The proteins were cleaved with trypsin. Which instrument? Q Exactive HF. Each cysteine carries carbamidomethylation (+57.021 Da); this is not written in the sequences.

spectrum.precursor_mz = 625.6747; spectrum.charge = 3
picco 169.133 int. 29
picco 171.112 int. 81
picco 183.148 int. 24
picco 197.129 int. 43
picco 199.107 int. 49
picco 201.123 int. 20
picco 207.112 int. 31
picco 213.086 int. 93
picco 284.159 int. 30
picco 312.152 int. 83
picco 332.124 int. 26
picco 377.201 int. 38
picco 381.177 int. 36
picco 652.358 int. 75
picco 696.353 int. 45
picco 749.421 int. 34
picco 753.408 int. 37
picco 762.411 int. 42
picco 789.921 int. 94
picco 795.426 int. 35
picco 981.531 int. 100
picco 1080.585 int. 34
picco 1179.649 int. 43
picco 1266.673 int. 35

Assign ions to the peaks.
377.201 y3 +TEK; 652.358 y5 +FK; 753.408 y6 +T; 981.531 y8 +DL; 1080.585 y9 +V; 1179.649 y10 +V; 1266.673 y11 +S; 197.129 b2 +VP; 696.353 b7; 795.426 b8 +V; 169.133 a2; 171.112 int. PT-CO; 199.107 int. PT; 213.086 int. PD; 312.152 int. PDV

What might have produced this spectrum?
VPTPDVSVVDLTFKTEK - near certain

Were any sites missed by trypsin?
1, after K14.